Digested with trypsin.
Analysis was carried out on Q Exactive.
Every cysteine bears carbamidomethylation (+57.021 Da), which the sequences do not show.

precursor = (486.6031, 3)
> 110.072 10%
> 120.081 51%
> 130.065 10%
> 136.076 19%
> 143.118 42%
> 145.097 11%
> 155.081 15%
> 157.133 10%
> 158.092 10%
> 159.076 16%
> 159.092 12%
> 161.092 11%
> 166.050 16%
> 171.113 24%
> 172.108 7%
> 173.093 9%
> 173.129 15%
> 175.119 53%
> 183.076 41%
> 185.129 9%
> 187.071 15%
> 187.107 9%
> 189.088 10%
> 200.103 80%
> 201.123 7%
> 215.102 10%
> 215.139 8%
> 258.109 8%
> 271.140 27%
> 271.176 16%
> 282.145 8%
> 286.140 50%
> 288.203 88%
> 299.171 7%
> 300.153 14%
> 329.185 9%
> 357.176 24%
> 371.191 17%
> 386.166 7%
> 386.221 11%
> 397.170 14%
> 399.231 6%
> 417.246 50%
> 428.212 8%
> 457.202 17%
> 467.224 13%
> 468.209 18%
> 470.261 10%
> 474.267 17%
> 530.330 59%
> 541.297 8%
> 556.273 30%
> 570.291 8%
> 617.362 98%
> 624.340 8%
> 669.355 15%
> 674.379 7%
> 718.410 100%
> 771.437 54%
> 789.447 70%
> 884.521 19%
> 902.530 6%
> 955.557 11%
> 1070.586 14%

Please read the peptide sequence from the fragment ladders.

In neutral form, the 3+ precursor at m/z 486.6031 has a mass of 1456.787 Da.

The y-ion series, read from the C-terminus, with a start of 19.018 (water plus a proton):
y1 175.119: +156.101 = R
y2 288.203: +113.084 = L/I
y3 417.246: +129.043 = E
y4 530.330: +113.084 = L/I
y5 617.362: +87.032 = S
y6 718.410: +101.048 = T
y7 789.447: +71.037 = A
y8 902.530: +113.083 = L/I
The gap from the last y ion to the whole peptide (MH+) is 555.26, which corresponds to a gap, left open

b series, read from the N-terminus, starting from a proton (1.007):
b2 200.103: +199.096 = perhaps A + Q (order unknown)
b3 271.140: +71.037 = A
b? 556.273: +285.133 = perhaps E + R, or V + W (order unknown)
b? 669.355: +113.082 = L/I

These singly charged ions give only part of the sequence: (199.096 Da)A(285.133 Da)LATSLELR. L stands for leucine or isoleucine, which have the same mass.

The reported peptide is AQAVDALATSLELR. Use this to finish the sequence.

- AQ: calculated 199.096, observed 199.096
- VDA: calculated 285.132, observed 285.133
Peptide mass: 1456.789 Da (calculated).

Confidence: 0.99
Labelled peaks: 175.119 y1 | 288.203 y2 | 417.246 y3 | 530.330 y4 | 617.362 y5 | 718.410 y6 | 789.447 y7 | 902.530 y8 | 200.103 b2 | 271.140 b3 | 556.273 b6 | 669.355 b7 | 158.092 y1-NH3 | 271.176 y2-NH3 | 399.231 y3-H2O | 771.437 y7-H2O | 386.221 y7-H2O++ | 884.521 y8-H2O | 955.557 y9-H2O | 1070.586 y10-H2O | 183.076 b2-NH3 | 467.224 b5-H2O | 468.209 b5-NH3 | 172.108 a2 | 143.118 internal AV-CO | 145.097 internal AT-CO | 155.081 internal AT-H2O | 157.133 internal AL-CO | 159.076 internal DA-CO | 161.092 internal TS-CO | 171.113 internal AV | 173.093 internal AT | 173.129 internal SL-CO | 185.129 internal AL | 187.071 internal DA | 187.107 internal VD-CO | 189.088 internal TS | 201.123 internal SL | 215.102 internal VD | 286.140 internal AVD | 299.171 internal QAV | 300.153 internal DAL | 357.176 internal AVDA | 371.191 internal DALA